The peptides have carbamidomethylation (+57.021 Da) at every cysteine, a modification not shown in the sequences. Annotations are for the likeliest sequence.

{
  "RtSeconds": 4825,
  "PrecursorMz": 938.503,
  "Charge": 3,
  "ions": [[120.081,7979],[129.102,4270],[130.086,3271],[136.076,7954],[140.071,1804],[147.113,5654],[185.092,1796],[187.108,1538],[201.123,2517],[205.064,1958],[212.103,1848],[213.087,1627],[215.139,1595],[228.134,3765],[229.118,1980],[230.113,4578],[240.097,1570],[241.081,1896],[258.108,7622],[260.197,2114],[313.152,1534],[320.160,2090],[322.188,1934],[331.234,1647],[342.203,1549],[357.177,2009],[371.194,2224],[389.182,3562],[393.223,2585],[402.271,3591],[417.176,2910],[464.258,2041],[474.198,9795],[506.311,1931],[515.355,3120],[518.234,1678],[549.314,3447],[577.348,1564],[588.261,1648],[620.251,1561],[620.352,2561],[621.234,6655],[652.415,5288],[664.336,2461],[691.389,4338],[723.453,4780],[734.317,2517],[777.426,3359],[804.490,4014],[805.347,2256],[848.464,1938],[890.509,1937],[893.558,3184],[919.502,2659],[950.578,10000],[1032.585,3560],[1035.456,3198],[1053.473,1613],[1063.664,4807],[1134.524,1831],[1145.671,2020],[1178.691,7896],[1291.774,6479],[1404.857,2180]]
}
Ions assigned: y10 (950.578); b5-NH3 (474.198); imm F (120.081); y12 (1178.691); int(QE) (258.108); b6-NH3 (621.234); y13 (1291.774); y1 (147.113); y6 (652.415); y11 (1063.664); y7 (723.453); b2 (230.113); y1-H2O (129.102); int(VQ) (228.134); y4 (402.271); y1-NH3 (130.086); b11-H2O (1035.456); y9 (893.558); y5 (515.355); b4-NH3 (417.176); int(AHLA) (393.223); int(ID-CO) (201.123); b7-NH3 (734.317); int(QEI) (371.194); y14 (1404.857); y2 (260.197); int(VQE) (357.177); int(ID) (229.118); int(GM[+15.9949]) (205.064); int(IAH) (322.188); b2-H2O (212.103); b12-H2O (1134.524); y3 (331.234); b2-NH3 (213.087); b11 (1053.473); int(QE-H2O) (240.097); b6-H2O (620.251); int(IID) (342.203); int(SV) (187.108)
Candidate: QTGFGM[+15.9949]LASGSVQEIIDLGGIAHLAAIK
Certainty: almost certain
Theoretical neutral mass: 2812.4793 Da
Intensity explained: 69%
Bond coverage: 15 of 27
Protein match: Pyruvate-ferredoxin oxidoreductase (TDE_2198, Q73KL9)
Precursor neutral mass: 2812.487 Da
Stretches of unproven order: Q1-T2, G3-S11, V12-E14, G20-I21

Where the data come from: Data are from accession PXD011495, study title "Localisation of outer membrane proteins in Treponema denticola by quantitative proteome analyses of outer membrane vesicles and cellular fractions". Source species: Treponema denticola ATCC 35405. Experimental condition: strain: ATCC 35405. Proteins were proteolysed with trypsin. Spectra from Q Exactive.